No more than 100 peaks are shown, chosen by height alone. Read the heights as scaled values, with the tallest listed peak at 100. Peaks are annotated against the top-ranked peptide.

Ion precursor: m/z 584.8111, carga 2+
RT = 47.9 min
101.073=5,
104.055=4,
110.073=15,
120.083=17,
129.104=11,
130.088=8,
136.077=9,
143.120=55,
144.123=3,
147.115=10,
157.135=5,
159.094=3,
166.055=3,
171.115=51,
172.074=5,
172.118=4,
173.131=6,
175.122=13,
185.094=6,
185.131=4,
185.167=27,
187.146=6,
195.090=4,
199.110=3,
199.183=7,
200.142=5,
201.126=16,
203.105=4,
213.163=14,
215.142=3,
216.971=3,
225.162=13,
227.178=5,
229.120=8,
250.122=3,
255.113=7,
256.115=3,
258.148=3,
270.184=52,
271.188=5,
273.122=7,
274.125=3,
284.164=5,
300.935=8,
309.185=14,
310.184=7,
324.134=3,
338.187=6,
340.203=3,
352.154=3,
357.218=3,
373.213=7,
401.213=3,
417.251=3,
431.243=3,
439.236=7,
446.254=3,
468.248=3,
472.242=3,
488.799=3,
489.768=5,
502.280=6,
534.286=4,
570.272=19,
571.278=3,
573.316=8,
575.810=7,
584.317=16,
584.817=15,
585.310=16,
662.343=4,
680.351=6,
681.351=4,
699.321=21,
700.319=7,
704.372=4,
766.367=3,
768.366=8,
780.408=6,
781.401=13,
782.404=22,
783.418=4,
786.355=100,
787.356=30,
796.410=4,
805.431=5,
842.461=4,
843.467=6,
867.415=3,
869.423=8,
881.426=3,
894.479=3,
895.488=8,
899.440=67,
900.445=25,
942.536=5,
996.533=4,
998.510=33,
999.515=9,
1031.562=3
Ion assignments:
- y1, 175.12
- y2, 338.19
- y3, 439.24
- y4, 570.27
- y5, 699.32
- y6, 786.36
- y7, 899.44
- y8, 998.51
- b2, 171.12
- b3, 270.18
- y7-18, 881.43
- a2, 143.12
- p-18(2+), 575.81
- int. LS-28, 173.13
- int. IV-28, 185.17
- int. LS, 201.13
- int. IV, 213.16
- immonium M, 104.06
- immonium Y, 136.08
- a2 13C, 144.12
- b2 13C, 172.12
- b3 13C, 271.19
- y4 13C, 571.28
- y5 13C, 700.32
- y6 13C, 787.36
- y7 13C, 900.45
- y8 13C, 999.52
Putative peptide: GIVLSEMTYR
Estimated confidence: very high
Next best: none close
Formula: C51H85N13O16S | Calculated mass: 1167.5958 Da | Precursor mass error: +10.1 ppm | Bond coverage: 8 of 9 | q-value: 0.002

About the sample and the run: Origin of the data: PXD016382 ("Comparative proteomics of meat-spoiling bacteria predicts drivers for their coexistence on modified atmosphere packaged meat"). Conditions of this sample: material: bacterial cells; medium: meat simulation medium; time: exponential growth phase. Peptides were generated by digestion with trypsin. The measurements used Q Exactive HF-X as the mass spectrometer and HCD for fragmentation.